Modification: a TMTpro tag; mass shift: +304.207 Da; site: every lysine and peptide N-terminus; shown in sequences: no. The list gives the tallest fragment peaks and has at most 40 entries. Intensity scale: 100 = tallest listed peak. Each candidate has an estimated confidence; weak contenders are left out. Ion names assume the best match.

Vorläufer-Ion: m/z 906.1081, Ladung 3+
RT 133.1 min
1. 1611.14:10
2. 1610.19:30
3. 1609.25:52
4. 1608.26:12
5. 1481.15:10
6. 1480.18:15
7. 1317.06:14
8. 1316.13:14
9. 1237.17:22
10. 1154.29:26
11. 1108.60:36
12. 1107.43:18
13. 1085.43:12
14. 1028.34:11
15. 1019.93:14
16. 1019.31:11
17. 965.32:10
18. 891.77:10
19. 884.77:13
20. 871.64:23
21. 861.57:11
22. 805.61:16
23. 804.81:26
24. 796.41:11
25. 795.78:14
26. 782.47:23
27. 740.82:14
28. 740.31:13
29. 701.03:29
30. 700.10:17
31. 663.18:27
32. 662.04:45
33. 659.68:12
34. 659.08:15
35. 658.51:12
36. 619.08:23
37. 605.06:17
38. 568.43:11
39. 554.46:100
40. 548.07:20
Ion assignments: 548.07 is y2 +PK | 605.06 is y3 +G | 662.04 is y4 +G | 1108.60 is y8 | 554.46 is y8(2+) | 1237.17 is y9 +E | 619.08 is y9(2+) | 701.03 is y10(2+) +Y | 782.47 is y11(2+) +Y | 1316.13 is b10 | 659.08 is b10(2+) | 740.31 is b11(2+) +Y | 1608.26 is b12 +E | 804.81 is b12(2+) | 795.78 is b12-H2O(2+) | 1317.06 is b10+i
Best hit: FDDNGGGSVYYEPN[+0.9840]SFGGPK 55%; else FDDNGGGSVYYEPNSFGGPK picked at isotope +1 20%; else FDDN[+0.9840]GGGSVYYEPNSFGGPK 5%

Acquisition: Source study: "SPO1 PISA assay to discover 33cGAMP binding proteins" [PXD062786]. Sample from Bacillus phage SPO1. Recorded for this sample: material: phage-infected cell lysate; extract: soluble protein after heat treatment (PISA); multiplexed conditions: buffer control, 3′3′-cGAMP 200 µM, 3′3′-cGG 200 µM; heat gradient 48–58 °C. Cleaved with trypsin. Instrument and fragmentation method: Orbitrap Eclipse, CID. Fragment masses are of low resolution, good to about 0.5 m/z.